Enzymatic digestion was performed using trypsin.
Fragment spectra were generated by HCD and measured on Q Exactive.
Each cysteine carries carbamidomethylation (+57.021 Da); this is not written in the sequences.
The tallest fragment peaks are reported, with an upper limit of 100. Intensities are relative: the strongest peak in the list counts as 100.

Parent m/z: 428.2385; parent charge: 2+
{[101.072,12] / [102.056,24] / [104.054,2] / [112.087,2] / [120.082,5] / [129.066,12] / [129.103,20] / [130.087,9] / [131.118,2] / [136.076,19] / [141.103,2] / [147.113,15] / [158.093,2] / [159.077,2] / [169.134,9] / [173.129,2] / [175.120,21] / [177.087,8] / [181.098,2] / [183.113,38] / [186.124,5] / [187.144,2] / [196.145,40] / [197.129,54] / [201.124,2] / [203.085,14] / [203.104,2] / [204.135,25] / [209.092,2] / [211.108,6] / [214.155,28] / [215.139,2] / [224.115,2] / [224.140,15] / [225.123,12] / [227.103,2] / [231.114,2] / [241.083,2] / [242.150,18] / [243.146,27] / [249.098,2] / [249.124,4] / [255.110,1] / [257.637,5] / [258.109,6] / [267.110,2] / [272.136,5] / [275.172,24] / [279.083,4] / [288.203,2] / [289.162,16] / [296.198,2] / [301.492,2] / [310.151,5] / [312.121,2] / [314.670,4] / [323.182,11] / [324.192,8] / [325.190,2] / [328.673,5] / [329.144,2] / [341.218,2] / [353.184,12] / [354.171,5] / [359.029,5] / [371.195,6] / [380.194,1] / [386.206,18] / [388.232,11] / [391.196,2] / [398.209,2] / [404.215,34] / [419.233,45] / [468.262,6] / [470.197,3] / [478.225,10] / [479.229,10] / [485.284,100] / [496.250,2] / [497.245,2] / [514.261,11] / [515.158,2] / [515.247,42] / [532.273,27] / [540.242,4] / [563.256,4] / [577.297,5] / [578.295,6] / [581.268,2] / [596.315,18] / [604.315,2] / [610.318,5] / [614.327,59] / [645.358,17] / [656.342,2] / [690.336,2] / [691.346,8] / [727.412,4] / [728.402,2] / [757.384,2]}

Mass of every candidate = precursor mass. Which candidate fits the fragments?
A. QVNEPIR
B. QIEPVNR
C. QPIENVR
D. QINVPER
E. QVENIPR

Option: B; peptide: QIEPVNR. The matched b and y ions number 4 for A, 9 for B, 3 for C, 4 for D and 3 for E.

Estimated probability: 99%
Assigned peaks: 101.072: a1; 102.056: immonium E; 112.087: immonium R-NH3; 158.093: y1-NH3; 175.120: y1; 214.155: a2; 224.140: b2-H2O; 225.123: b2-NH3; 242.150: b2; 243.146: y4++; 272.136: y2-NH3; 289.162: y2; 353.184: b3-H2O; 371.195: b3; 388.232: y3; 419.233: precursor-H2O++; 468.262: y4-NH3; 485.284: y4; 596.315: y5-H2O; 614.327: y5; 727.412: y6